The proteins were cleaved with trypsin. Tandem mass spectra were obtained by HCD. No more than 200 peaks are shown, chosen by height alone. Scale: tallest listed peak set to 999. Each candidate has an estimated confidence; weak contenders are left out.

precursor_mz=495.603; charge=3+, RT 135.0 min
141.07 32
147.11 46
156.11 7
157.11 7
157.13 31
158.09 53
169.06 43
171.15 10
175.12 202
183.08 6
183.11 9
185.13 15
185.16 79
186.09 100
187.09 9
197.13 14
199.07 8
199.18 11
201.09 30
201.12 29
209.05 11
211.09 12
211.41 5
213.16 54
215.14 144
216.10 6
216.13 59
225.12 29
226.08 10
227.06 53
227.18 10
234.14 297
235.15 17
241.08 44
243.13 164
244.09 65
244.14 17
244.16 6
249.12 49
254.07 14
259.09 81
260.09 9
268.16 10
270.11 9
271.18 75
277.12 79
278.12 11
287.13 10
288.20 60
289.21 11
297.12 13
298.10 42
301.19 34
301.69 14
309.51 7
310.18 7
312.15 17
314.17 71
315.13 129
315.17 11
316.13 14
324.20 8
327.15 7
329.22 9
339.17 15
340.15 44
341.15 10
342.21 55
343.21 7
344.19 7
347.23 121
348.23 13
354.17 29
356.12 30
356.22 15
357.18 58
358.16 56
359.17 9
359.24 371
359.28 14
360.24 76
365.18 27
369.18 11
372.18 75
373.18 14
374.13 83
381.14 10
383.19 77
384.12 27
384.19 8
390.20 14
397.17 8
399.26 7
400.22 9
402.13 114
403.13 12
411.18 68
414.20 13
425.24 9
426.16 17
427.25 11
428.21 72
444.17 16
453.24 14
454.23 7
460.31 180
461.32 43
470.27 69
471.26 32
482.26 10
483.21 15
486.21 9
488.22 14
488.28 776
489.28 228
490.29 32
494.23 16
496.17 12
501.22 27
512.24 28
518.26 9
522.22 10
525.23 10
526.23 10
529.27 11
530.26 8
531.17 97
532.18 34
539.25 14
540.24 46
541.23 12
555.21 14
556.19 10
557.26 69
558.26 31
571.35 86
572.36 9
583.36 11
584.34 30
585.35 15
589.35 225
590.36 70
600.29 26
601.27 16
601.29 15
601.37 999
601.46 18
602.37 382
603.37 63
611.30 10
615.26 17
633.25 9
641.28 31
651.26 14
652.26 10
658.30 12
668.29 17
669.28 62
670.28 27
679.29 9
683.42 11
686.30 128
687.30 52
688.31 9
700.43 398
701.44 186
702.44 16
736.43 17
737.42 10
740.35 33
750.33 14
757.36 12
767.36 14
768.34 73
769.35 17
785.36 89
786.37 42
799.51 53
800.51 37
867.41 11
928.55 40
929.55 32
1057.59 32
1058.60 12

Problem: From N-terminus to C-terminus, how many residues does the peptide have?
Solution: 13 residues in total.

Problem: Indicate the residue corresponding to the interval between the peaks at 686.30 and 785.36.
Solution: The separation is 99.06, consistent with valine (V) at residue mass 99.07.

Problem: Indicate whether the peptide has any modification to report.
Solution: No, none to report.

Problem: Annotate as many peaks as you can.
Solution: 157.11 y(1)-H2O; 157.13 internal-AI-CO; 158.09 a(2); 169.06 b(2)-NH3; 175.12 y(1); 183.08 internal-EA-H2O; 185.13 internal-AI; 185.16 internal-VL-CO; 186.09 b(2); 187.09 b(2) 13C; 201.09 internal-EA; 213.16 internal-VL; 215.14 internal-EL-CO; 216.10 internal-NE-CO; 225.12 internal-EL-H2O; 226.08 internal-NE-H2O; 241.08 internal-EE-H2O; 243.13 internal-EL; 244.09 internal-NE; 244.14 internal-EL 13C; 259.09 internal-EE; 260.09 internal-EE 13C; 271.18 y(2)-NH3; 287.13 a(3); 288.20 y(2); 289.21 y(2) 13C; 297.12 b(3)-H2O; 298.10 b(3)-NH3; 301.19 y(5)^2+; 301.69 y(5)^2+ 13C; 314.17 internal-LEA; 315.13 b(3); 316.13 b(3) 13C; 339.17 internal-NEL-H2O; 342.21 y(3)-NH3; 354.17 internal-ELE-H2O; 357.18 internal-NEL; 359.24 y(3); 360.24 y(3) 13C; 372.18 internal-ELE; 373.18 internal-ELE 13C; 400.22 a(4); 411.18 b(4)-NH3; 428.21 b(4); 470.27 y(4)-H2O; 471.26 y(4)-NH3; 488.28 y(4); 489.28 y(4) 13C; 490.29 y(4) 13C2; 501.22 internal-ELEE; 539.25 b(5)-H2O; 540.24 b(5)-NH3; 541.23 b(5)-NH3 13C; 557.26 b(5); 558.26 b(5) 13C; 583.36 y(5)-H2O; 584.34 y(5)-NH3; 585.35 y(5)-NH3 13C; 601.37 y(5); 602.37 y(5) 13C; 603.37 y(5) 13C2; 658.30 a(6); 668.29 b(6)-H2O; 669.28 b(6)-NH3; 670.28 b(6)-NH3 13C; 686.30 b(6); 687.30 b(6) 13C; 700.43 y(6); 701.44 y(6) 13C; 702.44 y(6) 13C2; 767.36 b(7)-H2O; 768.34 b(7)-NH3; 769.35 b(7)-NH3 13C; 785.36 b(7); 786.37 b(7) 13C; 799.51 y(7); 800.51 y(7) 13C; 867.41 b(8)-NH3; 928.55 y(8); 929.55 y(8) 13C; 1057.59 y(9); 1058.60 y(9) 13C

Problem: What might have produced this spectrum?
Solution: ANELEEVVLEAIR, probability 99%

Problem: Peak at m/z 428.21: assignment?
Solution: The peak at m/z 428.21 is the ion b(4), which here means the first 4 residues (ANEL), charge 1+.

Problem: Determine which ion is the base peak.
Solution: Ion y(5) is the peak at m/z 601.37: the last 5 residues (LEAIR), charge 1+.

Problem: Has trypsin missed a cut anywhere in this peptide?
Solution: It has none.